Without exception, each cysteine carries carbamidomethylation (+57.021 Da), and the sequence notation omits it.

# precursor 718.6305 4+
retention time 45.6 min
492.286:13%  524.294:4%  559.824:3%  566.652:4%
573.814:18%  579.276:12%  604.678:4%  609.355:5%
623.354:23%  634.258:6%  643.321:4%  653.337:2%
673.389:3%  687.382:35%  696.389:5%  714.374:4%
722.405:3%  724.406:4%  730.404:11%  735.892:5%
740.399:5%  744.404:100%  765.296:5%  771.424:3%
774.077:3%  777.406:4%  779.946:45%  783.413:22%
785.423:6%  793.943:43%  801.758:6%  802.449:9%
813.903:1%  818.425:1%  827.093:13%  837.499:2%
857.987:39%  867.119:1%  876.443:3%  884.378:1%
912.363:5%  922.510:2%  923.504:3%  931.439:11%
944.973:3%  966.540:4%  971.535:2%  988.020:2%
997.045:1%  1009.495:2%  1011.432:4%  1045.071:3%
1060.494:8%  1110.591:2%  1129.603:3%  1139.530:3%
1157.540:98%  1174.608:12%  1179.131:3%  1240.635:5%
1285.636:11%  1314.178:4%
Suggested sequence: SRRDILLEYVQNVKPEFMEMFVK (99%)
PTMs: none
Calculated monoisotopic mass: 2870.4823 Da
Error: +3.7 ppm
Explained intensity: 79%
Bonds covered: 14 of 22
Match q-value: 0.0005
What each peak is: 744.404 is b12²⁺ | 1157.540 is y9 | 793.943 is b13²⁺ | 857.987 is b14²⁺ | 687.382 is b11²⁺ | 623.354 is b10²⁺ | 783.413 is b19³⁺ | 573.814 is b9²⁺ | 492.286 is b8²⁺ | 827.093 is b20³⁺ | 1174.608 is b19²⁺ | 579.276 is y9²⁺ | 931.439 is y7 | 1285.636 is y10 | 1060.494 is y8 | 634.258 is internal PEFME | 785.423 is b13-NH3²⁺ | 765.296 is internal PEFMEM | 735.892 is b12-NH3²⁺ | 740.399 is b18³⁺ | 643.321 is y10²⁺ | 524.294 is y4 | 604.678 is b15³⁺ | 714.374 is parent-NH3⁴⁺ | 966.540 is b8-NH3 | 724.406 is b6-NH3 | 1139.530 is y9-H2O | 1129.603 is b9-NH3 | 1179.131 is y19²⁺ | 944.973 is y15²⁺ | 653.337 is y5 | 1009.495 is y16²⁺ | 837.499 is b7-NH3 | 813.903 is y13²⁺

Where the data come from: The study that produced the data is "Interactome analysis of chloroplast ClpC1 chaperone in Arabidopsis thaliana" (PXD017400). The sample originates from Arabidopsis thaliana. Sample details: material: rosette leaf, StrepTactin affinity eluate. The protease used was trypsin. Data were collected on Q Exactive.